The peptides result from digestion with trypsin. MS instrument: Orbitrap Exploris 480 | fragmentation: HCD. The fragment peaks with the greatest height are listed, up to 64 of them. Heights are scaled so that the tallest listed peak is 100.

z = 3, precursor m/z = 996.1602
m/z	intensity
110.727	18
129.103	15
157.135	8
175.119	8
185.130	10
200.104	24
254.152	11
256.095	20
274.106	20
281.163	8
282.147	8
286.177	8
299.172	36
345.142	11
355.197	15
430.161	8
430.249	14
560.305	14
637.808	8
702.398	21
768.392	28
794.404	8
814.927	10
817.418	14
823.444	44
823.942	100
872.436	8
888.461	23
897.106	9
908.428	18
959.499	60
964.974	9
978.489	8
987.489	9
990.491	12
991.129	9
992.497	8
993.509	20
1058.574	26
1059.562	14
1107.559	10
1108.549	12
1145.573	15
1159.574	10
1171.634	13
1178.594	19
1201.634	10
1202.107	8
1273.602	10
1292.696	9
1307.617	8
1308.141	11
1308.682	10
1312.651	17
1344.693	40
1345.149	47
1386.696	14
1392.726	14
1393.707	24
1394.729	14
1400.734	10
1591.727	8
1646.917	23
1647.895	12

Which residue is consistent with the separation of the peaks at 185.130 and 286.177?
The peaks are 101.047 apart, matching threonine (T) with residue mass 101.048.

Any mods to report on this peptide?
No.

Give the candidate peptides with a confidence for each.
ALTSPDPDKAYGGIAENDLVAADGSKPWK (prob. 0.90)

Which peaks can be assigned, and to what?
* 129.103 = y(1)-H2O
* 157.135 = a(2)
* 185.130 = b(2)
* 286.177 = b(3)
* 299.172 = int. GGIA
* 355.197 = b(4)-H2O
* 430.161 = int. AEND
* 430.249 = y(3)
* 702.398 = y(6)
* 817.418 = y(7)
* 888.461 = y(8)
* 908.428 = b(18)^2+
* 959.499 = y(9)
* 964.974 = b(19)^2+
* 978.489 = b(10)-H2O
* 987.489 = y(19)-NH3^2+
* 990.491 = precursor-NH3^3+
* 1058.574 = y(10)
* 1159.574 = b(11)
* 1171.634 = y(11)
* 1273.602 = b(13)
* 1307.617 = y(25)^2+
* 1386.696 = b(14)
* 1400.734 = y(13)